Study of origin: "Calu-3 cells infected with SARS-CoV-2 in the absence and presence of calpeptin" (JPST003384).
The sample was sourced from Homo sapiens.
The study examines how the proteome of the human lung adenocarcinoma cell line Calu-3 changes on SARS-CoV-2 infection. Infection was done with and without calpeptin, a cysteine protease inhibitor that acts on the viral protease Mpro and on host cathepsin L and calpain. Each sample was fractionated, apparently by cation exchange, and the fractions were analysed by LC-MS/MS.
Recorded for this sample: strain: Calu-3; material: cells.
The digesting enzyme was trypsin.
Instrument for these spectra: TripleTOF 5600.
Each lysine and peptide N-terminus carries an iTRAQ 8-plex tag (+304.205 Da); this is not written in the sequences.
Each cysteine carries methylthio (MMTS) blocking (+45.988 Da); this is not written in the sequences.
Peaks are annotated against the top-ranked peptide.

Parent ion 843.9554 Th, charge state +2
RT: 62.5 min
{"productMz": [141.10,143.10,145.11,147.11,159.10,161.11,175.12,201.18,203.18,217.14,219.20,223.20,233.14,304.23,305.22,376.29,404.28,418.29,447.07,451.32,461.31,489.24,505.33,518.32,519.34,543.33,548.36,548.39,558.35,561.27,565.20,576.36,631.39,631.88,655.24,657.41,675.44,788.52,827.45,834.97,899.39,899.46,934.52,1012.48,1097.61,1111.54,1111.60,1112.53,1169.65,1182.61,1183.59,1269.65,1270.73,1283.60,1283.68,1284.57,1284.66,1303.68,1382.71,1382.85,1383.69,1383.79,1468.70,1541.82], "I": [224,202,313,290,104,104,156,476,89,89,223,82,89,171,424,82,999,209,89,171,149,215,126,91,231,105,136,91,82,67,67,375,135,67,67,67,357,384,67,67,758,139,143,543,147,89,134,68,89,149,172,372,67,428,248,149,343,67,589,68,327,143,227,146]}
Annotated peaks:
175.12 y1 +R
899.39 y7
1012.48 y8 +I
1111.54 y9 +V
404.28 b1 +V
505.33 b2 +T
576.36 b3 +A
675.44 b4 +V
788.52 b5 +I
489.24 y4-17
558.35 b3-18
376.29 a1
834.97 precursor-18^2+
Sequence: VTAVIPCFPYAR
Estimated probability: 99%
Formula: C71[13C]7H123N18[15N]O18S2
Neutral mass: 1685.896 Da